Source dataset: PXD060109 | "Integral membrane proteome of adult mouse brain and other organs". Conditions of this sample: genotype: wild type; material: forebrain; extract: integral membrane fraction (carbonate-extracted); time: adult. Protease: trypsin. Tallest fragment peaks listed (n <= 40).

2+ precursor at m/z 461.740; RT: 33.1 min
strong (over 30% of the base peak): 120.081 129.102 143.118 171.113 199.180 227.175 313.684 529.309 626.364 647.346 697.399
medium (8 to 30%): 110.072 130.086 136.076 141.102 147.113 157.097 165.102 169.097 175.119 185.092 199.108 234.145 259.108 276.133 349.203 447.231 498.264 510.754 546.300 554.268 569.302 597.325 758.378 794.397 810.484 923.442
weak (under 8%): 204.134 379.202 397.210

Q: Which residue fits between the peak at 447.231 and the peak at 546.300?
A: The distance between the peaks is 99.069, which fits the residue mass of valine (V), 99.068.

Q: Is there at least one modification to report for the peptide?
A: No.

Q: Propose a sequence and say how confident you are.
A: FQTVANSR [0.99]

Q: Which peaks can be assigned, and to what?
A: 120.081 = imm. F; 175.119 = y1; 259.108 = b2-17; 276.133 = b2; 379.202 = y7-18^2; 447.231 = y4; 546.300 = y5; 647.346 = y6; 758.378 = y7-17

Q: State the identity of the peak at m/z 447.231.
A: The signal at m/z 447.231 is annotated y4: the last 4 residues (ANSR), charge 1+.

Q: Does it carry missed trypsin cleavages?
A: Missed cleavages: none.